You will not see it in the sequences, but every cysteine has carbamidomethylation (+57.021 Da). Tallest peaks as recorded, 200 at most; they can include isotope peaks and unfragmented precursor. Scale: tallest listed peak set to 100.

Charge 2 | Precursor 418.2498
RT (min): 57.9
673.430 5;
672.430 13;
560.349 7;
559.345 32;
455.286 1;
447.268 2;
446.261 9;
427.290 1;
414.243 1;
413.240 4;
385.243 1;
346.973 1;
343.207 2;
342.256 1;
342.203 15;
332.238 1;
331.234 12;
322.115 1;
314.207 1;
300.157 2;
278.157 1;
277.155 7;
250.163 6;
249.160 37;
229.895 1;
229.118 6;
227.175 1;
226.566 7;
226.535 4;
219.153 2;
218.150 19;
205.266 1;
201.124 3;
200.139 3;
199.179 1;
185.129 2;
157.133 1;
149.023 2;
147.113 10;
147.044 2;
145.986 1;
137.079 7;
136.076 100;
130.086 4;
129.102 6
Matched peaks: 147.113 is y1 | 218.150 is y2 | 331.234 is y3 | 446.261 is y4 | 559.345 is y5 | 672.430 is y6 | 277.155 is b2 | 129.102 is y1-H2O | 130.086 is y1-NH3 | 200.139 is y2-H2O | 201.124 is y2-NH3 | 314.207 is y3-NH3 | 249.160 is a2 | 157.133 is internal-IA-CO | 185.129 is internal-IA | 199.179 is internal-LL-CO | 227.175 is internal-LL | 229.118 is internal-LD | 300.157 is internal-DIA | 342.203 is internal-LLD | 413.240 is internal-LDIA | 455.286 is internal-LLDI | 136.076 is imm Y | 137.079 is imm Y isotope | 219.153 is y2 isotope | 250.163 is a2 isotope | 278.157 is b2 isotope | 332.238 is y3 isotope | 343.207 is internal-LLD isotope | 414.243 is internal-LDIA isotope | 447.268 is y4 isotope | 560.349 is y5 isotope | 673.430 is y6 isotope
Ranking:
1. YLLDIAK (confidence 0.99)
PTMs: none; Chemical formula: C40H66N8O11; Theoretical neutral mass: 834.4851 Da; Intensity explained: 94%; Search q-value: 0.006; Protein: Ornithine carbamoyltransferase (SAMN02745226_01553, A0A1M7T590); Protein's organism: Fervidobacterium gondwanense; Neutral mass: 834.485 Da

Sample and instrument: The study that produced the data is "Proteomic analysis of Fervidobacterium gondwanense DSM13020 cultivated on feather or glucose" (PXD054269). Species: Fervidobacterium gondwanense DSM 13020. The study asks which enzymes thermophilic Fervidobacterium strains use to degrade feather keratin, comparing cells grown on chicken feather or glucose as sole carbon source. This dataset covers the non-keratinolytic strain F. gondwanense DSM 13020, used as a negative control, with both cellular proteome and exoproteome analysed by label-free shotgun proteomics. Recorded for this sample: strain: DSM 13020; genome: CP126501. Enzyme: trypsin. MS instrument: Orbitrap Exploris 480.